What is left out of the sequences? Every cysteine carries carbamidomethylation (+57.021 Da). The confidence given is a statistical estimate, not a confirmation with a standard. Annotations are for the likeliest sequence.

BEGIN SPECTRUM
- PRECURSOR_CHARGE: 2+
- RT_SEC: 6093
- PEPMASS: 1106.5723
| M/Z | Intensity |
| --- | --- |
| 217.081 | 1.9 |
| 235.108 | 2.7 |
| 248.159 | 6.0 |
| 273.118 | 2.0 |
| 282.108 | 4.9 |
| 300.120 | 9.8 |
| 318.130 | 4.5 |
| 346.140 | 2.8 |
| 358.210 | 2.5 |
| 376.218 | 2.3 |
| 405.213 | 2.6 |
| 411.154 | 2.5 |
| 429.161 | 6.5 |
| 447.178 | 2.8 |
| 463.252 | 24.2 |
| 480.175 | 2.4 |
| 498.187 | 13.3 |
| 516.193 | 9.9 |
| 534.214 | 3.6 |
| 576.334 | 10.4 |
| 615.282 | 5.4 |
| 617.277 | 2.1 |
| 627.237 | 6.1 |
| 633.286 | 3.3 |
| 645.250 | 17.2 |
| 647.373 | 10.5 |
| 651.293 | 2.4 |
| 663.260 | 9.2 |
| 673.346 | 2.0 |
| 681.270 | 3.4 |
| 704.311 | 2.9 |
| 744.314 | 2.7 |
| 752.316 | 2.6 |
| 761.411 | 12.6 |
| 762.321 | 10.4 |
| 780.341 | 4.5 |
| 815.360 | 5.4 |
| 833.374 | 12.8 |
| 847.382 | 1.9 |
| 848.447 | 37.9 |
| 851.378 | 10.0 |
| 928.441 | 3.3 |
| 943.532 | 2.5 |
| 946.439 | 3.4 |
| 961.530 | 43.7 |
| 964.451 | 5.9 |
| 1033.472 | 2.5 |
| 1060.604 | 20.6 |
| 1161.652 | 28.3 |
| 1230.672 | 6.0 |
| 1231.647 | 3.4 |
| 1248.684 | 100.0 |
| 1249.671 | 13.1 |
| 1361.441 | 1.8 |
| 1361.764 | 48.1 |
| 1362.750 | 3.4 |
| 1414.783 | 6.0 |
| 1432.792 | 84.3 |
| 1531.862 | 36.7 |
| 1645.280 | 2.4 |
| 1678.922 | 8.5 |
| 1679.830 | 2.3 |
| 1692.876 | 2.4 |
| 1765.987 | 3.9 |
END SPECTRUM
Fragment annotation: y2 (248.159), y3 (376.218), y4 (463.252), y5 (576.334), y6 (647.373), y7 (761.411), y8 (848.447), y9 (961.530), y10 (1060.604), y11 (1161.652), y12 (1248.684), y13 (1361.764), y14 (1432.792), y15 (1531.862), y16 (1678.922), y17 (1765.987), b2 (217.081), b3 (318.130), b4 (447.178), b5 (534.214), b6 (681.270), b7 (780.341), b8 (851.378), b9 (964.451), y3-H2O (358.210), y9-H2O (943.532), y12-H2O (1230.672), y12-NH3 (1231.647), y14-H2O (1414.783), b3-H2O (300.120), b4-H2O (429.161), b5-H2O (516.193), b6-H2O (663.260), b7-H2O (762.321), b8-H2O (833.374), b9-H2O (946.439), b10-H2O (1033.472), int. SF (235.108), int. SNA (273.118), int. SFVA (405.213)
Leading candidate: ESTESFVAISTVISNALSQTK 99%
Elemental formula: C95H158N24O36
Theoretical neutral mass: 2211.1271 Da
Precursor error: +1.4 ppm
Explained intensity: 85%

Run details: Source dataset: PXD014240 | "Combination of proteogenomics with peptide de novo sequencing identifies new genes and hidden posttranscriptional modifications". Biological source: Sordaria macrospora. Sample conditions: strain: R19027 (wild type); genotype: wild type; genome: PRJNA391581; material: mycelium; time: 7 days; medium: BMM liquid medium; method: trypsin digestion, pH 8. Proteins were subjected to digestion with trypsin.